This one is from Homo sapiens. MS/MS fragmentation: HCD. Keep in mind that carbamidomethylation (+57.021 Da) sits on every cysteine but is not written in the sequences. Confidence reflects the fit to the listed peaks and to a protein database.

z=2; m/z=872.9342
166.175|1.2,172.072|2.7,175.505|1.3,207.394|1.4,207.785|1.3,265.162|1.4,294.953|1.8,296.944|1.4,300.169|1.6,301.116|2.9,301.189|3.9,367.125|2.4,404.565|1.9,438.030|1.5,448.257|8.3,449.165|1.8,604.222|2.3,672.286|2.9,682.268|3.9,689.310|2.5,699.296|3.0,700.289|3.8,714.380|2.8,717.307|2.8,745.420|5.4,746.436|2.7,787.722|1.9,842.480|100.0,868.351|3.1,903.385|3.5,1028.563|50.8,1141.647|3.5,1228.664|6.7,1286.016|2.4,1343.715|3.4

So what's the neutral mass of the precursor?
Evaluating 2 × (m/z − 1.00728) gives 1743.854 Da.

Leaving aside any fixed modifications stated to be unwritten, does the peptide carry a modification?
None.

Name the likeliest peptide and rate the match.
GNETDSIWPPSIFGPK
Confidence: almost certain
Runners-up: none in contention

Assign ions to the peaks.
[(842.48, "y8"), (1028.56, "y9"), (448.26, "y4"), (1228.66, "y11"), (745.42, "y7"), (301.19, "y3"), (700.29, "b7-NH3"), (903.39, "b8"), (1141.65, "y10"), (1343.72, "y12"), (699.30, "b7-H2O"), (301.12, "b3"), (717.31, "b7"), (172.07, "b2"), (689.31, "a7"), (604.22, "b6"), (300.17, "int. IW")]

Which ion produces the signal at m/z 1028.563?
m/z 1028.563 = y9; the last 9 residues (WPPSIFGPK), charge 1+.

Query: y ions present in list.
y3, y4, y7, y8, y9, y10, y11 and y12.

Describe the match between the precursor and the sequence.
m/z calculated: 872.9307. Resulting error: +4.0 ppm.

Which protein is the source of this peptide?
Protein cordon-bleu (COBL, O75128), residues 1077 to 1092.